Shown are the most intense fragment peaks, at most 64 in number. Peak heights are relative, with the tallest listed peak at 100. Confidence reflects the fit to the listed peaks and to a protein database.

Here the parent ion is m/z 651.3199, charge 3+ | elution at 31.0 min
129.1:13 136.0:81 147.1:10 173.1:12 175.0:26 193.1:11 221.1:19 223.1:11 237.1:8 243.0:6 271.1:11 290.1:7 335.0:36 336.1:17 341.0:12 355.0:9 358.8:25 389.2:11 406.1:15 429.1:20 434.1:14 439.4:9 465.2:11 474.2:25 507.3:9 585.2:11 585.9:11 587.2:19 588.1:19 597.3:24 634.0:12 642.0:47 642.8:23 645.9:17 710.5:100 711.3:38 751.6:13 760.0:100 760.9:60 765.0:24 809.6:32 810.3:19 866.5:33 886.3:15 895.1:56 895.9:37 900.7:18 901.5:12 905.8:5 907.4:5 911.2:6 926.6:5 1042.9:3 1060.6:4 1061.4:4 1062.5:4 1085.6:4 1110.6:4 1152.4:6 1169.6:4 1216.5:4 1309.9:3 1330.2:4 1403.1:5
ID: YGNVVHLYERDCSIQR (confidence 99%)
PTMs: none
Calculated monoisotopic mass: 1950.9370 Da
Error: +0.4 ppm
Intensity explained: 53%
Bond coverage: 9 of 15
Protein's organism: Xenopus laevis
Matched peaks:
y_12++	760.0
y_11++	710.5
immonium Y	136.0
y_15++	895.1
y_10++	642.0
b_3+	335.0
y_14++	866.5
y_13++	809.6
y_1+	175.0
b_8++ or y_11+++	474.2
y_15+++	597.3
b_2+	221.1
a_4+	406.1
b_4+	434.1
b_8-NH3++ or b_8-H2O++	465.2
y_9++	585.2
a_2+	193.1
y_7++	439.4
y_9-NH3+	1152.4
y_9+	1169.6

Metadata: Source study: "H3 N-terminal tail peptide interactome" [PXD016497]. The sample analysed here came from Xenopus laevis. Recorded for this sample: material: egg extract; extract: biotinylated H3.3 N-terminal tail peptide pull-down, streptavidin beads. The digestion used trypsin. Measured on Orbitrap Fusion (HCD). Fragments were measured at unit resolution, so match them within 0.5 m/z.